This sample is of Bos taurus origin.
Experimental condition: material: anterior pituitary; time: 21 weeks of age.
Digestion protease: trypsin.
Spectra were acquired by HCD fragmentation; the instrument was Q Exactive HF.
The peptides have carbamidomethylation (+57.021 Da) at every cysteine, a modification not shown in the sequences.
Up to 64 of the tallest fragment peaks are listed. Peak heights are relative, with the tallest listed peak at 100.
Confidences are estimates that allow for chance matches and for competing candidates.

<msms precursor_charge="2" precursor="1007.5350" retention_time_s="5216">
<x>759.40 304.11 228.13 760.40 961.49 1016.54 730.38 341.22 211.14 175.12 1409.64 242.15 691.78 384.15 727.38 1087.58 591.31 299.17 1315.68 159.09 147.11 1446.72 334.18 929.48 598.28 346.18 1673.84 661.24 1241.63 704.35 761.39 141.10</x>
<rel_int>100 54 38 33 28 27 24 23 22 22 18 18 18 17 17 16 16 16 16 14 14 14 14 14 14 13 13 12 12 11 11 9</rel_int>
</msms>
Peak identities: y1+ at 147.11; y5+ at 591.31; y7+ at 759.40; y10+ at 1016.54; y11+ at 1087.58; y13+ at 1315.68; y14+ at 1446.72; y16+ at 1673.84; b2+ at 228.13; b3+ at 341.22; int IP at 211.14; int QL at 242.15
Top candidate: VQLNLMDLASGIPATQSQK
Estimated confidence: 99%
Mods: none; Calculated mass: 2013.0565 Da; Share of listed intensity explained: 46%; Cleavages seen: 9 of 18; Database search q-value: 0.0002; Protein's organism: Bos taurus; Observed mass: 2013.055 Da; Stretches of unproven order: V1-Q2, N4-L5, D7-L8, S10-I12, P13-A14, T15-Q18